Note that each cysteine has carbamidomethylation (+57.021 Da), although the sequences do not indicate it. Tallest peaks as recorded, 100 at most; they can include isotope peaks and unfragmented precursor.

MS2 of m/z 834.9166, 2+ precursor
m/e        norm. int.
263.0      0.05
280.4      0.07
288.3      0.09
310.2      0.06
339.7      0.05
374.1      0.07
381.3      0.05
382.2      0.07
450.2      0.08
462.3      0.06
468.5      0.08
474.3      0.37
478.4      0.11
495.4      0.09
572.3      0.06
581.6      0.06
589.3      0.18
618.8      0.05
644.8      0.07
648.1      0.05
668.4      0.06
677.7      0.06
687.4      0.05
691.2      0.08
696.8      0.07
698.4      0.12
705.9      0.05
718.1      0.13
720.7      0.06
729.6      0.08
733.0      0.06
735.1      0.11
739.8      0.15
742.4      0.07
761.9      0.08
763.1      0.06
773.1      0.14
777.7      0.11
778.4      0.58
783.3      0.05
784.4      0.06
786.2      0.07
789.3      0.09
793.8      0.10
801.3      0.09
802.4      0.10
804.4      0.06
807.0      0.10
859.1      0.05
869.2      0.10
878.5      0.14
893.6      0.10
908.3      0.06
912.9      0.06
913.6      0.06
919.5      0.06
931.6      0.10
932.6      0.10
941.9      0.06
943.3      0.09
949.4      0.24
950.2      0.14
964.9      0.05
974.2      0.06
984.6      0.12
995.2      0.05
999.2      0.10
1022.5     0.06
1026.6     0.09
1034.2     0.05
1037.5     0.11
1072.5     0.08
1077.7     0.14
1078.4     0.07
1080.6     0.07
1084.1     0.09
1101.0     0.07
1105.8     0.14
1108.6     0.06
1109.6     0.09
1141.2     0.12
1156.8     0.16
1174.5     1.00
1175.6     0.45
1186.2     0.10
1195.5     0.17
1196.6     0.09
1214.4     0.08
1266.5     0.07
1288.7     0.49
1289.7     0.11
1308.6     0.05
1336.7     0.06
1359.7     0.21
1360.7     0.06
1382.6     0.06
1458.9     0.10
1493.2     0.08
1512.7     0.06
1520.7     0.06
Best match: LPVANPQACEN[Deamidated]WLR (99%)
Formula: C73H113N21O22S
Theoretical neutral mass: 1667.8090 Da
Explained intensity: 45%
Bond coverage: 11 of 13
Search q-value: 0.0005
Protein match: Complement C1r subcomponent (C1R, P00736)
Protein positions: 612-625
Order not shown by the fragments: C9-E10, L13-R14
Peak identities: y2 288.3 | b3 310.2 | b4 381.3 | y3 474.3 | b5-NH3 478.4 | b5 495.4 | y4-NH3 572.3 | y4 589.3 | y10 2+ 644.8 | y13 2+ 778.4 | y6 878.5 | y7 949.4 | y8 1077.7 | b10 1080.6 | y9 1174.5 | y9 isotope 1175.6 | b11 1195.5 | b11 isotope 1196.6 | y10 1288.7 | y10 isotope 1289.7 | y11 1359.7 | y11 isotope 1360.7 | y12 1458.9

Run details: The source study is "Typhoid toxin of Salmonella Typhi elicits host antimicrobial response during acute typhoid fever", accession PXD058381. organism=Homo sapiens. Experimental condition: material: blood plasma, immunodepleted of 14 abundant proteins. Digest: trypsin. Instrument: LTQ Orbitrap Elite; fragmentation: CID. Fragment m/z values are accurate only to about 0.5.